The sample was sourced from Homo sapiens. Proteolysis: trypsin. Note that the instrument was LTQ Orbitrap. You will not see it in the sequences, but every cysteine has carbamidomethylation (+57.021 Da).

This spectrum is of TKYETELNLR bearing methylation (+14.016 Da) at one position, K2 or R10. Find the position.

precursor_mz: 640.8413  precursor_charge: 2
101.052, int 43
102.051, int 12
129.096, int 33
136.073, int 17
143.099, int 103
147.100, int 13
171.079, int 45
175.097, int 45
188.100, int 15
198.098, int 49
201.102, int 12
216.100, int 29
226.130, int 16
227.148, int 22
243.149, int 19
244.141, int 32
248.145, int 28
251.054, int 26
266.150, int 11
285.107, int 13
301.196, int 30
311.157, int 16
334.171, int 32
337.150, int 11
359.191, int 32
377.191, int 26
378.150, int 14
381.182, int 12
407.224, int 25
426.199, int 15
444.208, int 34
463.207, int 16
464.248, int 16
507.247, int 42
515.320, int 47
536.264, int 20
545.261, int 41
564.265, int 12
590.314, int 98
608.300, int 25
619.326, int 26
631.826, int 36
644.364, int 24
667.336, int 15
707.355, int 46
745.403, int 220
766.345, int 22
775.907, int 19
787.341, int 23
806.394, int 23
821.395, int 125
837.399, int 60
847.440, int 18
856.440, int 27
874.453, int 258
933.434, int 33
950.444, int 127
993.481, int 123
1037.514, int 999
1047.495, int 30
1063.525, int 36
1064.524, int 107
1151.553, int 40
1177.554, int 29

For y7+ at 874.453, b8+ at 993.481 and y8+ at 1037.514, K2 gives a match and placement on R10 gives none. With the modification at K2, the peptide reads TK[Methyl]YETELNLR.

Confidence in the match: probable, 90%
Matched peaks: 136.073 -> imm Y, 407.224 -> b3+, 515.320 -> y4+, 536.264 -> b4+, 590.314 -> y9++, 631.826 -> parent-H2O++, 644.364 -> y5+, 766.345 -> b6+, 856.440 -> y7-H2O+, 874.453 -> y7+, 993.481 -> b8+, 1037.514 -> y8+